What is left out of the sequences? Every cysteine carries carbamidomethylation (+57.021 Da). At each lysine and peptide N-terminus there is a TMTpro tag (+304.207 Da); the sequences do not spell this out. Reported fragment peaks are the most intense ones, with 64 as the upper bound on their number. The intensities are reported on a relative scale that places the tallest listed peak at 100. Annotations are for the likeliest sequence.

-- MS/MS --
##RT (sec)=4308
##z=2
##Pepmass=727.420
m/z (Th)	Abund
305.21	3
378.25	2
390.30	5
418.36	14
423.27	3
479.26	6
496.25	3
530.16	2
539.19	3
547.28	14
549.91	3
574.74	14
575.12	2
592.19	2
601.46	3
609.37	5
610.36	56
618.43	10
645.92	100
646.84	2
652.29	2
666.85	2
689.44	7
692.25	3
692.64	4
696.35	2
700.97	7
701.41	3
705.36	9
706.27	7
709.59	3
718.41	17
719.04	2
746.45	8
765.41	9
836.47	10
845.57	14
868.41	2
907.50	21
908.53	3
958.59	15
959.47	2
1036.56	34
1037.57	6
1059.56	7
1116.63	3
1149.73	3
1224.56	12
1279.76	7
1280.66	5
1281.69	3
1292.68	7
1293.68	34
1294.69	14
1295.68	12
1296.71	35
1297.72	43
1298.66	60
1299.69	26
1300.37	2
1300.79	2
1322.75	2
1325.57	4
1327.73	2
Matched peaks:
496.25	y4
609.37	y5 +I
305.21	y5^2
765.41	y7 +GV
836.47	y8 +A
907.50	y9 +A
1036.56	y10 +E
418.36	b1 +L
547.28	b2 +E
618.43	b3 +A
689.44	b4 +A
746.45	b5 +G
845.57	b6 +V
958.59	b7 +I
1059.56	b8 +T
1116.63	b9 +G
1279.76	b10 +Y
378.25	y3-NH3
479.26	y4-NH3
390.30	a1
908.53	y9+i
959.47	b7+i
1037.57	y10+i
1280.66	b10+i
Likeliest peptide: LEAAGVITGYR
Confidence in the match: 0.99
Chemical formula: C59[13C]7H109N15[15N]2O19
Theoretical neutral mass: 1452.8261 Da
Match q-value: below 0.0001
Stretches of unproven order: none

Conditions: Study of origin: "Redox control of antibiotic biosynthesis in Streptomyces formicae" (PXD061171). Taxonomy: Streptomyces formicae. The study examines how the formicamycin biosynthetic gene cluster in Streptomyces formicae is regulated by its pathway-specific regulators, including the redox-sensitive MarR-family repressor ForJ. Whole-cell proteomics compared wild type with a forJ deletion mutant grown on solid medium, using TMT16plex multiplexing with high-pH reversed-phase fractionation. The sample was digested using trypsin. Acquired on Orbitrap Eclipse with CID. Fragment m/z values are accurate only to about 0.5.